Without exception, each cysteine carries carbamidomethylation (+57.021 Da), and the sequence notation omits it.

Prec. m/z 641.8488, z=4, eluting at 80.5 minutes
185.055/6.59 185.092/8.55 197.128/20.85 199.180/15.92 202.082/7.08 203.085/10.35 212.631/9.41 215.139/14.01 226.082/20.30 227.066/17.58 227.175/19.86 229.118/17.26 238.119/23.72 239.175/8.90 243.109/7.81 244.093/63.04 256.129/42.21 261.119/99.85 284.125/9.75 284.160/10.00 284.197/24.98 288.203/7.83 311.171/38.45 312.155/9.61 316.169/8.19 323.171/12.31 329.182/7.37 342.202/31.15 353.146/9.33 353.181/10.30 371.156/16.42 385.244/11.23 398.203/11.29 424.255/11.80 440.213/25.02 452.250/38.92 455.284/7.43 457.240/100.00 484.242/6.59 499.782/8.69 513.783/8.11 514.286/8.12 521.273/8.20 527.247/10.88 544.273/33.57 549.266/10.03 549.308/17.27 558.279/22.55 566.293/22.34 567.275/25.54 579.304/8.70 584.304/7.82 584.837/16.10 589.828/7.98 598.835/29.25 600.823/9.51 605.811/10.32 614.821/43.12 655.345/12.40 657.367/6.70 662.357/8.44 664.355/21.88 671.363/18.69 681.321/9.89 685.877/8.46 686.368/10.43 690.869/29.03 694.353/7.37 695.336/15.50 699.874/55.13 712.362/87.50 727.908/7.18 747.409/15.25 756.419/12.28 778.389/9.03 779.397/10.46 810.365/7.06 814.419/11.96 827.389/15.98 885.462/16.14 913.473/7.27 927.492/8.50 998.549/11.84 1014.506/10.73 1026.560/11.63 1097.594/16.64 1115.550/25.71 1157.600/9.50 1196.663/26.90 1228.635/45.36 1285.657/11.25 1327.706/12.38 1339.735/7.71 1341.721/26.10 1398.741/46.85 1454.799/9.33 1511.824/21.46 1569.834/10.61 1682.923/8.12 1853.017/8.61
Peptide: GILTEAQIRDVMALLLDPASPVNQ (firm)
PTMs: none; Elemental formula: C112H190N30O36S; Bond coverage: 13 of 23; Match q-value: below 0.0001; Protein match: Sulfur oxidation c-type cytochrome SoxX (soxX, Q0K5U8); Position in protein: 197-220
Assignments: 261.119: y2 +NQ, 457.240: y4 +PV, 544.273: y5 +S, 712.362: y7 +PA, 827.389: y8 +D, 284.197: b3 +GIL, 385.244: b4 +T, 514.286: b5 +E, 1097.594: b10, 1196.663: b11 +V, 598.835: b11²⁺, 1327.706: b12 +M, 664.355: b12²⁺, 1398.741: b13 +A, 699.874: b13²⁺, 1511.824: b14 +L, 756.419: b14²⁺, 1853.017: b17 +LLD, 243.109: y2-H2O, 244.093: y2-NH3, 440.213: y4-NH3, 527.247: y5-NH3, 694.353: y7-H2O, 695.336: y7-NH3, 810.365: y8-NH3, 589.828: b11-H2O²⁺, 655.345: b12-H2O²⁺, 690.869: b13-H2O²⁺, 747.409: b14-H2O²⁺, 185.092: internal SP, 197.128: internal PV, 199.180: internal IL-CO, 203.085: internal MA, 215.139: internal LT, 227.175: internal IL, 229.118: internal LD, 238.119: internal PAS-H2O, 256.129: internal PAS, 284.125: internal DPA, 284.160: internal SPV, 311.171: internal PVN, 316.169: internal MAL, 342.202: internal LLD, 353.181: internal PASP, 371.156: internal DPAS, 398.203: internal SPVN, 452.250: internal PASPV, 455.284: internal LLLD, 566.293: internal PASPVN

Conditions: Origin (species): Cupriavidus necator H16. Sample conditions: strain: H16 (DSM 428); genome: GCA_000009285.2; material: whole cells; setting: chemostat steady state; medium: minimal medium, ammonium limitation (fructose carbon source); dilution rate: 0.20 per hour. Digestion enzyme: trypsin. Instrument: Q Exactive HF (fragmentation by HCD).